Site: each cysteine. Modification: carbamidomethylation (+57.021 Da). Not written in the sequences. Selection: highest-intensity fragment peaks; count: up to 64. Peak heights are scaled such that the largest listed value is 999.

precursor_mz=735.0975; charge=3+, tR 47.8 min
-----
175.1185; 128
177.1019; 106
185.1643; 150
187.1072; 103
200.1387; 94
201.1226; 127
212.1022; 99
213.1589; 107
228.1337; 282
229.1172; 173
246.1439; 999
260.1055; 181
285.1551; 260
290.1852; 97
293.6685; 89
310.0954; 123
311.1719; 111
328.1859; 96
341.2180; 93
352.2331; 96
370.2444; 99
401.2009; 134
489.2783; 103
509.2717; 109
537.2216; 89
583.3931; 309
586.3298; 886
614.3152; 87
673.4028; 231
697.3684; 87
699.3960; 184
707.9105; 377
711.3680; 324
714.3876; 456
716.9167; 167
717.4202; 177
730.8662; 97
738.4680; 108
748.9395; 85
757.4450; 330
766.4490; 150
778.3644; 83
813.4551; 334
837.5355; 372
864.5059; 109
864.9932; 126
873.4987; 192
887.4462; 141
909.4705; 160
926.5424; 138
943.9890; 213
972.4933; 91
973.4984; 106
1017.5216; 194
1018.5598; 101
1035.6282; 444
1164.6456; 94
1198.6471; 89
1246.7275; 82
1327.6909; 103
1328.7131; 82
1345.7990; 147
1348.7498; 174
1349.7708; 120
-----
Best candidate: LNGIALRVPTPNVSVVDLVVQ
Conf.: almost certain, 99%
Calculated monoisotopic mass: 2202.2736 Da | Precursor mass error: -1.3 ppm | Matched intensity: 50% | Backbone bonds with an ion: 11 of 20 | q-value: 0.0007 | Cleavage: one end was not made by the enzyme | Order not shown by the fragments: L1-N2, I4-R7, P9-T10, P11-N12, V16-D17, L18-V19, V20-Q21
What each peak is:
185.16: int(LV-CO)
187.11: int(VS)
200.14: a2
212.10: int(PN)
213.16: int(LV)
228.13: b2
229.12: y2-NH3
246.14: y2
285.16: b3
311.17: int(PNV)
328.19: y3-NH3
401.20: int(SVVD)
509.27: int(PTPNV)
673.40: b13++
707.91: b14-H2O++
716.92: b14++
717.42: b14++ 13C
738.47: b7
757.45: b15-H2O++
766.45: b15++
837.54: b8
864.51: b17-H2O++
864.99: b17-NH3++
873.50: b17++
1035.63: b10
1246.73: b12
1345.80: b13
1348.75: y13-H2O

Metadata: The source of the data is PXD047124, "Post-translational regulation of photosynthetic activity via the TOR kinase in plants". Organism: Nicotiana benthamiana. Proteins were cut into peptides with trypsin. Which instrument and fragmentation? Q Exactive and HCD.